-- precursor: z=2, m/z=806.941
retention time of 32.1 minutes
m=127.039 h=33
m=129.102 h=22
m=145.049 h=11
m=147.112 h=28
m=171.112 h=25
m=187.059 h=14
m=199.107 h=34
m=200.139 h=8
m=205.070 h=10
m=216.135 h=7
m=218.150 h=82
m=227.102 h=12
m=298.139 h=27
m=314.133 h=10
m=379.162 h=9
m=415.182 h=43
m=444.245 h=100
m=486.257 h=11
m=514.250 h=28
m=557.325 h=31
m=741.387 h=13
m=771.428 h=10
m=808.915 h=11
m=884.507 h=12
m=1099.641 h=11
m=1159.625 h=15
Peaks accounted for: [(147.112, "y1"), (218.150, "y2"), (444.245, "y4"), (557.325, "y5"), (771.428, "y7"), (884.507, "y8"), (1099.641, "y10"), (199.107, "b2"), (415.182, "b4"), (514.250, "b5"), (129.102, "y1-H2O"), (200.139, "y2-H2O"), (171.112, "a2"), (486.257, "a5"), (216.135, "int(SK)"), (227.102, "int(PE)"), (298.139, "int(PEA)"), (314.133, "int(PSE)")]
Top candidate: TPSEVSKIVDIPEAK
Estimated probability: 0.99
Chemical formula: C71H121N17O25
Calculated monoisotopic mass: 1611.8720 Da
Intensity explained: 81%
Protein: SMP-30/Gluconolactonase/LRE-like region domain-containing protein (AFUA_8G01980, Q4WBE2)
Residues: 227-241
Stretches of unproven order: T1-P2, S3-E4, S6-K7, V9-D10, P12-E13

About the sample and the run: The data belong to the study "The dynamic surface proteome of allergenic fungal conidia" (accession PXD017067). Recorded for this sample: material: resting conidia. The digest was prepared with trypsin. Instrument = Q Exactive.